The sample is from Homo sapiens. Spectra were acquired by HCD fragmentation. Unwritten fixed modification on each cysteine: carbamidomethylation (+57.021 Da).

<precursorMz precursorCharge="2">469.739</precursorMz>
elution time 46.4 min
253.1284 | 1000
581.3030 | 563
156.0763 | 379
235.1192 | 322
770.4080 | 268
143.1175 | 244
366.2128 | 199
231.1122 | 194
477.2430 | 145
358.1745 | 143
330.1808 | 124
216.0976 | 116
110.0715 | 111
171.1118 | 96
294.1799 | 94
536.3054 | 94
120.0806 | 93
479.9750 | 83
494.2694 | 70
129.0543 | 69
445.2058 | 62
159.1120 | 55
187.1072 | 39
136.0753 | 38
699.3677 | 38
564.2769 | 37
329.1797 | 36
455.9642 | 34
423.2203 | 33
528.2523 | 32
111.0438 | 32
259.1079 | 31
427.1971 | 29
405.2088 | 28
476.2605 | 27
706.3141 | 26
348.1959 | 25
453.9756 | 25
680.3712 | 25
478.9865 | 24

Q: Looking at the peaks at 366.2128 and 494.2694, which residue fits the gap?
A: For a gap of 128.0566, the match is glutamine (Q), with residue mass 128.0586.

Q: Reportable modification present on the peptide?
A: Yes, list cyclisation to pyroglutamate on the N-terminus.

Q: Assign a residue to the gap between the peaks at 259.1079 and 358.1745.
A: Measured gap 99.0666 versus residue mass 99.0684: a match to valine (V).

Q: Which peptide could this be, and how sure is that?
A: (-17.03)-QFVSQLPH
Certainty: 99%

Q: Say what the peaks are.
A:
- immonium H, 110.0715
- immonium F, 120.0806
- y(1), 156.0763
- int(VS-CO), 159.1120
- int(VS), 187.1072
- int(SQ), 216.0976
- a(2), 231.1122
- y(2)-H2O, 235.1192
- y(2), 253.1284
- b(2), 259.1079
- int(SQL), 329.1797
- a(3), 330.1808
- b(3), 358.1745
- y(3), 366.2128
- b(4)-H2O, 427.1971
- b(4), 445.2058
- y(4)-H2O, 476.2605
- y(4)-NH3, 477.2430
- y(4), 494.2694
- y(5)-NH3, 564.2769
- y(5), 581.3030
- y(6), 680.3712